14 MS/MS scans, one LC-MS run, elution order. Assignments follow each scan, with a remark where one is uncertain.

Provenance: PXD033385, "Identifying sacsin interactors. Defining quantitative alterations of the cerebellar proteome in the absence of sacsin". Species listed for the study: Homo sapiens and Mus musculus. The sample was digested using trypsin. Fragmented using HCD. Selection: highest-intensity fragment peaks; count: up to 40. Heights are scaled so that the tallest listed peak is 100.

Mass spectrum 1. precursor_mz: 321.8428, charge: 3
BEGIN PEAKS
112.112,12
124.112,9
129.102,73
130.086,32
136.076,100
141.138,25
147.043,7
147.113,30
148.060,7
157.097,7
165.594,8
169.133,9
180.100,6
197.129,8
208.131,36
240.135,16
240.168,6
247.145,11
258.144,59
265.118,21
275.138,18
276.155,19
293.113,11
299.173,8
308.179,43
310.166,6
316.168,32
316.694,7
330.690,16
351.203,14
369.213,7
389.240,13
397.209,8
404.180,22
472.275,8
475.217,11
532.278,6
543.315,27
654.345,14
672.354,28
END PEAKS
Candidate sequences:
#1 KYEAT[Dehydrated]LEK (fairly confident, 85%)
From protein: Albumin (Alb, P07724); Position in protein: 376-383
Explained peaks: imm(Y) 136.076 | y1-H2O 129.102 | y2-H2O 258.144 | p-NH3^3+ 316.168 | y1-NH3 130.086 | y1 147.113 | y6 672.354 | y5 543.315 | b3-NH3 404.180 | YE-CO internal 265.118 | y2 276.155 | b2-NH3 275.138 | y6-H2O 654.345 | y3 389.240 | YE internal 293.113 | b4-NH3 475.217 | T[Dehydrated]L-CO internal 169.133 | y4 472.275 | T[Dehydrated]L internal 197.129 | EAT[Dehydrated]L internal 397.209

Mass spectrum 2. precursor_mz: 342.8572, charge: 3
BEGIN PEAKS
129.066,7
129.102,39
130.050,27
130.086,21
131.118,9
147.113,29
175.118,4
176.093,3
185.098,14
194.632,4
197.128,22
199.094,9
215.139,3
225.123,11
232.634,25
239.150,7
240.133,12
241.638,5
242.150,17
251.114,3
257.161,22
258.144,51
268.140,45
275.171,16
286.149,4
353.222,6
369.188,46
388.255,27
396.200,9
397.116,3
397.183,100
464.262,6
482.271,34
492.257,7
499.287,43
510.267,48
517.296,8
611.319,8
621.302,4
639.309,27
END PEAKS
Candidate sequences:
#1 E[Dehydrated]RELELQK (tentative, 45%)
#2 ERE[Dehydrated]LELQK (tentative, 45%)
Explained peaks (best match): b3 397.183 | y2-NH3 258.144 | b4 510.267 | a3 369.188 | b2 268.140 | y4-H2O 499.287 | y1-H2O 129.102 | a4 482.271 | y1 147.113 | b5 639.309 | y3 388.255 | y2-H2O 257.161 | y1-NH3 130.086 | LQ internal 242.150 | y2 275.171 | b3^2+ 199.094 | y4 517.296 | a5 611.319 | b4-H2O 492.257 | b5-H2O 621.302 | RE internal 286.149 | y3^2+ 194.632 | b2-NH3 251.114

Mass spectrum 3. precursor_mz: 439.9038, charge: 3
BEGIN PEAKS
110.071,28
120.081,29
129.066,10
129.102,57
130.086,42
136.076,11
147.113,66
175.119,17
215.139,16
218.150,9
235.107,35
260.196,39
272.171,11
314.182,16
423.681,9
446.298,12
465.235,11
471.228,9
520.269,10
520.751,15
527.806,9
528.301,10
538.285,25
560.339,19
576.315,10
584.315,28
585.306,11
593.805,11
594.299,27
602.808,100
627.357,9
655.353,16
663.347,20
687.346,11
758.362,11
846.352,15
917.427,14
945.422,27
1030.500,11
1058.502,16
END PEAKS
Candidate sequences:
#1 IERANACNSVIK (confident, 99%)
Explained peaks: y11^2+ 602.808 | y1 147.113 | y1-H2O 129.102 | y1-NH3 130.086 | y2 260.196 | b5 584.315 | y11-NH3^2+ 594.299 | y10^2+ 538.285 | y6 663.347 | y5 560.339 | a2 215.139 | b6 655.353 | b10 1058.502 | b10-H2O^2+ 520.751 | y4 446.298 | y11-H2O^2+ 593.805 | b7 758.362 | ERAN internal 471.228 | a6 627.357

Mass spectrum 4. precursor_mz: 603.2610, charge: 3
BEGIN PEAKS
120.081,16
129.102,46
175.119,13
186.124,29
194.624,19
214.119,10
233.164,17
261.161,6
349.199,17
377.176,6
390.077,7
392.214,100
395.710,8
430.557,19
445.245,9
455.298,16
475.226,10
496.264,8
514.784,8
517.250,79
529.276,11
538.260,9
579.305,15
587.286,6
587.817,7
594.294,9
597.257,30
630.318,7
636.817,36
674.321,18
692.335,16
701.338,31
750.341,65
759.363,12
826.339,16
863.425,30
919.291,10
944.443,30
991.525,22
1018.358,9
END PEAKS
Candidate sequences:
#1 C[Pyro-carbamidomethyl]DMEDERVVSSERGR (doubtful, 35%)
Explained peaks: y13^3+ 517.250 | y11-NH3^2+ 636.817 | y12-NH3^2+ 701.338 | p-H2O^3+ 597.257 | y3^2+ 194.624 | y6-NH3 674.321 | y10-NH3^2+ 579.305 | y1 175.119 | b7 919.291 | b8 1018.358 | y8^2+ 445.245 | y9-NH3^2+ 514.784 | y7^2+ 395.710 | b3 390.077 | y10^2+ 587.817 | y5-NH3 587.286

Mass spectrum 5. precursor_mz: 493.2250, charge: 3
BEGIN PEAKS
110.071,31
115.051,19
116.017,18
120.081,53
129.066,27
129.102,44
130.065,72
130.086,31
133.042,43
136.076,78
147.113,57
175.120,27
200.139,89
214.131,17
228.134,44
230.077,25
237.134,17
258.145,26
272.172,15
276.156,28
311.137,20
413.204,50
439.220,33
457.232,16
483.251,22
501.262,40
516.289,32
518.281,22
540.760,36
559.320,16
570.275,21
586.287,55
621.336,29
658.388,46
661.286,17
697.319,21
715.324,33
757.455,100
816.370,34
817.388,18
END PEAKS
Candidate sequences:
#1 GRWTC[Carbamidomethyl]TEFYEK isolated at M+1 (confident, 99%)
Explained peaks: imm(Y) 136.076 | y1 147.113 | y4 586.287 | imm(F) 120.081 | y1-H2O 129.102 | imm(C(cam)) 133.042 | b4 501.262 | y6 816.370 | y3 439.220 | y5 715.324 | y1-NH3 130.086 | y2 276.156 | y2-H2O 258.145 | b4-H2O 483.251 | y5-H2O 697.319 | b5 661.286 | b2 214.131

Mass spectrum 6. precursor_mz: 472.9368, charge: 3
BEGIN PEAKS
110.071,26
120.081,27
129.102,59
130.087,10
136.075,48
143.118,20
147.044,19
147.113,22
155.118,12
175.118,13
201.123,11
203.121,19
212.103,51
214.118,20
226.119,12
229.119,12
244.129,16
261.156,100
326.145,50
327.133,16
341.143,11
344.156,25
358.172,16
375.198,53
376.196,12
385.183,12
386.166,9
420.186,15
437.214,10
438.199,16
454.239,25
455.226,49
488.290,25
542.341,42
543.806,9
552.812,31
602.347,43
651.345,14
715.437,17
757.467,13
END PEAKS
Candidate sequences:
#1 [Carbamyl]-GIVEFASKPAARK (leaning, 75%)
Explained peaks: y1-H2O 129.102 | y11^2+ 602.347 | y5 542.341 | y10^2+ 552.812 | imm(F) 120.081 | y9^2+ 488.290 | y1 147.113 | b2 214.118 | y7 757.467 | y1-NH3 130.087 | y10-H2O^2+ 543.806

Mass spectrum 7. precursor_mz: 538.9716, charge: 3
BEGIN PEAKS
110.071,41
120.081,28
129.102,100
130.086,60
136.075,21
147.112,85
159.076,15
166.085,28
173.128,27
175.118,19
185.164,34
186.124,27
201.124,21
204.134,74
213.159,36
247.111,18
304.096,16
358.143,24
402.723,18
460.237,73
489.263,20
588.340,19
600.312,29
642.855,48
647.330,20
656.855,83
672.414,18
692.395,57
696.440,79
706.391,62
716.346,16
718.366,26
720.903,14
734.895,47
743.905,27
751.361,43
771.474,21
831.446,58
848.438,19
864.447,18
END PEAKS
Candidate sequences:
#1 RIVLVDDRECLVGK (fairly confident, 90%)
From protein: Phosphoribosylformylglycinamidine synthase (Pfas, Q5SUR0); Position in protein: 597-610
Explained peaks: y1-H2O 129.102 | y1 147.112 | b11^2+ 656.855 | b6 696.440 | y2 204.134 | y8^2+ 460.237 | b12^2+ 706.391 | y1-NH3 130.086 | b13^2+ 734.895 | IV internal 213.159 | IV-CO internal 185.164 | b10^2+ 600.312 | y2-H2O 186.124 | y7^2+ 402.723 | y13-H2O^2+ 720.903

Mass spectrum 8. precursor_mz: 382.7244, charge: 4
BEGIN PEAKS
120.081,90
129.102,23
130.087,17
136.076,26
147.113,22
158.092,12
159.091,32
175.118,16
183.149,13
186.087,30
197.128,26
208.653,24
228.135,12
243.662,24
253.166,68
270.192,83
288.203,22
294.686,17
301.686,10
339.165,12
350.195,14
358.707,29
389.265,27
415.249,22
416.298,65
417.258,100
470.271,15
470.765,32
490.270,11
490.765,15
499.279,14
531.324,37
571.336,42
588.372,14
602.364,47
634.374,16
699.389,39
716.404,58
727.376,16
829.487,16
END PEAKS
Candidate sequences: no peptide assigned

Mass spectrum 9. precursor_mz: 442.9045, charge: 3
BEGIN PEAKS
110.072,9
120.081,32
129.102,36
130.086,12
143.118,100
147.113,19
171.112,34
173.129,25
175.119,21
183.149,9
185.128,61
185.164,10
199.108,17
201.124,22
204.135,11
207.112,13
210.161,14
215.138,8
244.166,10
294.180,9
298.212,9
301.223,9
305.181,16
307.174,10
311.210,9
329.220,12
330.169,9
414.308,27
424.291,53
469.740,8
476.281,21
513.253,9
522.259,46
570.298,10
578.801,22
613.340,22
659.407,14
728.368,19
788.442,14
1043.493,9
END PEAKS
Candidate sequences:
#1 GLLSS[Formyl]LDHTSIR (tentative, 45%)
#2 GLLS[Formyl]SLDHTSIR (tentative, 45%)
Explained peaks (best match): a2 143.118 | y9^2+ 522.259 | b2 171.112 | LS-CO internal 173.129 | y5 613.340 | y10^2+ 578.801 | LS internal 201.124 | y1 175.119 | y4 476.281 | y6 728.368 | y5^2+ 307.174 | imm(H) 110.072 | y9-H2O^2+ 513.253 | y8-H2O^2+ 469.740

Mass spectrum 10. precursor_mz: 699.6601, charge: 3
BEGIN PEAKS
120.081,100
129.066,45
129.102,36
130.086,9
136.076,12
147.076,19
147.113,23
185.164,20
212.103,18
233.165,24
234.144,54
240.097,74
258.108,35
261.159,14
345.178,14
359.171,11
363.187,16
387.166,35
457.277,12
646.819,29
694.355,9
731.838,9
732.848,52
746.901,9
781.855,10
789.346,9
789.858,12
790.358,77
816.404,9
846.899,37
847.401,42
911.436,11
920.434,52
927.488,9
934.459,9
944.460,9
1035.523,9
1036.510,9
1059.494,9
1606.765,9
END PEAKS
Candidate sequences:
#1 EQFLDGDAWTNRW[Oxidation]VESK (leaning, 65%)
Explained peaks: imm(F) 120.081 | y13^2+ 790.358 | b2-H2O 240.097 | y2 234.144 | y12^2+ 732.848 | y15^2+ 920.434 | y14^2+ 13C 847.401 | y14^2+ 846.899 | y1-H2O 129.102 | b2 258.108 | b3-H2O 387.166 | y10^2+ 646.819 | FL-CO internal 233.165 | y1 147.113 | y3 363.187 | y3-H2O 345.178 | FL internal 261.159 | y15-H2O^2+ 911.436 | AWT internal 359.171 | y13-NH3^2+ 781.855 | y1-NH3 130.086 | y7 934.459 | y8 1035.523

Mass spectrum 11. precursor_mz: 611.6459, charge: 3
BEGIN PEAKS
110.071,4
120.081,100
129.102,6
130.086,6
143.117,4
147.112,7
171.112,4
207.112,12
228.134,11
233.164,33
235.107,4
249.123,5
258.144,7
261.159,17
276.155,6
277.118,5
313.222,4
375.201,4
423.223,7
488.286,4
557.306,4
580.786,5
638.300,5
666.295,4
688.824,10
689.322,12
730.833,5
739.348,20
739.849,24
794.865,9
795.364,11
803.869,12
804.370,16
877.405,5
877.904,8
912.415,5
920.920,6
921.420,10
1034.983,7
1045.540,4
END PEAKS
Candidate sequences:
#1 KKPASM[Oxidation]EEKDSLPNNK isolated at M+1 (leaning, 75%)
Explained peaks: y13^2+ 739.849 | y2 261.159 | y1 147.112 | b2^2+ 129.102 | y1-NH3 130.086 | y13-H2O^2+ 730.833 | b10^2+ 580.786 | b9 1045.540 | y3 375.201

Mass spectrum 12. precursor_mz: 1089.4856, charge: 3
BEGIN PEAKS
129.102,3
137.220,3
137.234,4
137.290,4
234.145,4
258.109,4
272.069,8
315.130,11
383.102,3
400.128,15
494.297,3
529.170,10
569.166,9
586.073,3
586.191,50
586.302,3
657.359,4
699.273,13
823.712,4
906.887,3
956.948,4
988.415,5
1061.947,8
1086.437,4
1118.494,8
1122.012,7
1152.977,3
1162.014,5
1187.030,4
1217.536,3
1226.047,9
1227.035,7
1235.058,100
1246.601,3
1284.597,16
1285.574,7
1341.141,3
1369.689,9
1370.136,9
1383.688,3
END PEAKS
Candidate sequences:
#1 C[Carbamidomethyl]Q[Ammonia-loss]QEGLVPEGSADEERDHWQQFYFLSK (tentative, 60%)
#2 C[Carbamidomethyl]QQ[Ammonia-loss]EGLVPEGSADEERDHWQQFYFLSK (doubtful, 15%)
Explained peaks (best match): y20^2+ 1235.058 | b5 586.191 | y21^2+ 1284.597 | b3 400.128 | b6 699.273 | QEG internal 315.130 | b4 529.170 | b5-NH3 569.166 | y20-H2O^2+ 1226.047 | b2 272.069 | y18^2+ 1122.012 | y14^2+ 956.948 | QE internal 258.109 | y5 657.359 | y2 234.145 | b3-NH3 383.102 | y4 494.297 | y1-H2O 129.102 | y10 1383.688 | y22^2+ 1341.141

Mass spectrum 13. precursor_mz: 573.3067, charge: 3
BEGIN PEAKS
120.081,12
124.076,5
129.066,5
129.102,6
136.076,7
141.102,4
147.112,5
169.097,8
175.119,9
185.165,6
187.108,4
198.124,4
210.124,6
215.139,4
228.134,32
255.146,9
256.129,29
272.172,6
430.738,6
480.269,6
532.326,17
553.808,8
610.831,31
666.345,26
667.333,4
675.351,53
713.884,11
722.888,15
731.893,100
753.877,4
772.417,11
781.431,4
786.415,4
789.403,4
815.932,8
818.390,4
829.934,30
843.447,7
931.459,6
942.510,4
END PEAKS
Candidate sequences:
#1 SS[Dehydrated]VLENFVGRDFLPR (tentative, 50%)
#2 SSVLE[Dehydrated]NFVGRDFLPR (doubtful, 25%)
#3 S[Dehydrated]SVLENFVGRDFLPR (doubtful, 10%)
Explained peaks (best match): y12^2+ 731.893 | y11^2+ 675.351 | a3 228.134 | y10^2+ 610.831 | b3 256.129 | y11-H2O^2+ 666.345 | y4 532.326 | y12-H2O^2+ 722.888 | imm(F) 120.081 | y13-H2O^2+ 772.417 | y1 175.119 | y2-NH3 255.146 | S[Dehydrated]V internal 169.097 | y14^2+ 815.932 | y9^2+ 553.808 | y7-NH3 843.447 | y8^2+ 480.269 | y7^2+ 430.738 | y2 272.172 | a2 129.066 | y6-NH3 786.415 | y13^2+ 781.431 | S[Dehydrated]V-CO internal 141.102 | b12^2+ 667.333 | y8-NH3 942.510

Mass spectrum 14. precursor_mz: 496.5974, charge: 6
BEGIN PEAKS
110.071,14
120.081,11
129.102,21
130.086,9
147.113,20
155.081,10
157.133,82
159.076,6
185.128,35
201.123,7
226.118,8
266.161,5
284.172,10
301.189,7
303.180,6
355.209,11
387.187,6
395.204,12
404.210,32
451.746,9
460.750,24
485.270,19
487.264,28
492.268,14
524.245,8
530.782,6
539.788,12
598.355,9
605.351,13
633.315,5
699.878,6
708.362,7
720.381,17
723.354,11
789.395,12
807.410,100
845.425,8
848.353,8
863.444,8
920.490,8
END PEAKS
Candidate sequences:
#1 KVADALAN[Ammonia-loss]AAGHLDDLPGALSALSDLHAHK (doubtful, 35%)
Explained peaks: y7 807.410 | AL-CO internal 157.133 | AL internal 185.128 | y7^2+ 404.210 | y9-H2O^2+ 487.264 | y8^2+ 460.750 | y1-H2O 129.102 | y1 147.113 | b5 485.270 | y6 720.381 | imm(H) 110.071 | y4 492.268 | y5 605.351 | y7-H2O 789.395 | y10^2+ 539.788 | y7-H2O^2+ 395.204 | b15^2+ 723.354 | y3 355.209 | PG internal 155.081 | y2 284.172 | y1-NH3 130.086 | b6 598.355 | y8-H2O^2+ 451.746 | y8 920.490 | PGA internal 226.118 | LS internal 201.123 | y5^2+ 303.180 | y10-H2O^2+ 530.782 | ALSD internal 387.187 | SA internal 159.076 | y14-H2O^2+ 699.878 | y2-H2O 266.161